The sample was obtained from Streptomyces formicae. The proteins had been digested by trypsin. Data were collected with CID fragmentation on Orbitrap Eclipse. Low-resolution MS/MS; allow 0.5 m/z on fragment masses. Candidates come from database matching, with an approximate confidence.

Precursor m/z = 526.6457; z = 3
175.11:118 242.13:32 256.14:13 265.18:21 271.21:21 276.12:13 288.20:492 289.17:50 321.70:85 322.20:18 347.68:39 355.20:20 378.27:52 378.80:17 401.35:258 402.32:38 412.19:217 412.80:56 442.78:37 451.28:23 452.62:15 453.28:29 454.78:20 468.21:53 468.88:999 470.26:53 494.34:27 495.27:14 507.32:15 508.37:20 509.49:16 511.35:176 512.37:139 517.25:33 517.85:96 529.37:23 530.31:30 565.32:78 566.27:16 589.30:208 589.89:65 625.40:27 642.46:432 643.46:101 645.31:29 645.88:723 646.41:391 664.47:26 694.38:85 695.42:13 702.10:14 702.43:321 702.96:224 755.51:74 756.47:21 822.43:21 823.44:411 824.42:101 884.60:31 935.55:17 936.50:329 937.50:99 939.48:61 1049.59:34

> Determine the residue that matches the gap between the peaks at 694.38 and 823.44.
Subtraction gives 129.06, which matches the residue mass of glutamate (E) (129.04).

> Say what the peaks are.
y(1) = 175.11, y(4)²⁺ = 265.18, y(2)-NH3 = 271.21, y(2) = 288.20, y(5)²⁺ = 321.70, y(6)²⁺ = 378.27, y(3) = 401.35, b(4)²⁺ = 412.19, y(7)²⁺ = 442.78, b(5)²⁺ = 468.88, y(4)-H2O = 511.35, y(4) = 529.37, b(2) = 565.32, b(2) M+1 = 566.27, b(7)²⁺ or y(9)²⁺ = 589.30, y(5)-NH3 = 625.40, y(5) = 642.46, y(5) M+1 = 643.46, b(8)²⁺ = 645.88, b(3) = 694.38, b(3) M+1 = 695.42, b(9)²⁺ = 702.43, y(6) = 755.51, y(6) M+1 = 756.47, b(4) = 823.44, b(4) M+1 = 824.42, y(7) = 884.60, b(5) = 936.50, b(5) M+1 = 937.50, b(6) = 1049.59

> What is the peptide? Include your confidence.
* (tmtpro)-PYEELIQLIR, very high

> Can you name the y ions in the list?
y1, y2, y3, y4, y5, y6 and y7.

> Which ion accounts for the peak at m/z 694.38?
The ion b(3) accounts for m/z 694.38: the first 3 residues (PYE), charge 1+.